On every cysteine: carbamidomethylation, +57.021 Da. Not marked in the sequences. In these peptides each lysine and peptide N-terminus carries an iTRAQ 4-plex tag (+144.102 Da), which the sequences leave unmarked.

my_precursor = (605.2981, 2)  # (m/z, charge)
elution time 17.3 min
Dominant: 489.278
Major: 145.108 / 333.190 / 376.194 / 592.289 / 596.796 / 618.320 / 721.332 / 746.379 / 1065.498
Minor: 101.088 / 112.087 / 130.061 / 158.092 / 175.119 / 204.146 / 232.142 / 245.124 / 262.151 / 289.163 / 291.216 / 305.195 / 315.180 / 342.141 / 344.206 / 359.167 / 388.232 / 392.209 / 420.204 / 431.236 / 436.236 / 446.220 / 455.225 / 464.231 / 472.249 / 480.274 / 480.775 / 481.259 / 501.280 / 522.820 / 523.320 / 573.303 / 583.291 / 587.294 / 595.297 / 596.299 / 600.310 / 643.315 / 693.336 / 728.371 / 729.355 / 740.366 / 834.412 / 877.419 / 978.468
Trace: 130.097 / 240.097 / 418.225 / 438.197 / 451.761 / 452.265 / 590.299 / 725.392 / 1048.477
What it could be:
1. STMQELNSR (prob. 90%)
Elemental formula: C45[13C]3H84N15[15N]O18S | Calculated monoisotopic mass: 1208.5941 Da | Intensity explained: 66% | Bonds covered: 8 of 8 | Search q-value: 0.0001 | Protein: Keratin, type I cytoskeletal 9 (KRT9, P35527) | Residues: 155-163 | Species: Homo sapiens
Marked peaks: 112.087: R-NH3 immonium, 145.108: whole tag, 158.092: y1-NH3, 175.119: y1, 204.146: a1, 232.142: b1, 245.124: y2-NH3, 262.151: y2, 305.195: a2, 315.180: b2-H2O, 333.190: b2, 359.167: y3-NH3, 376.194: y3, 436.236: a3, 446.220: b3-H2O, 464.231: b3, 472.249: y4-NH3, 489.278: y4, 592.289: b4, 596.299: prec-H2O^2, 596.796: prec-NH3^2, 600.310: y5-H2O, 618.320: y5, 693.336: a5, 721.332: b5, 728.371: y6-H2O, 729.355: y6-NH3, 746.379: y6, 834.412: b6, 877.419: y7, 978.468: y8

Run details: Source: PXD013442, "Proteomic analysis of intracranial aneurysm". Organism(s): Homo sapiens. Pooled tissue disrupted in liquid nitrogen, lysed in 0.5% SDS/100 mM TEAB, BCA assay; serum pooled and depleted with MARS-14 column; iTRAQ labelling; LC-MS/MS on LTQ Orbitrap. Conditions of this sample: material: brain vessel tissue; groups in itraq mix: control and three intracranial aneurysm subgroups (pooled). The proteins were cleaved with trypsin. Instrument = LTQ Orbitrap; fragmentation = HCD.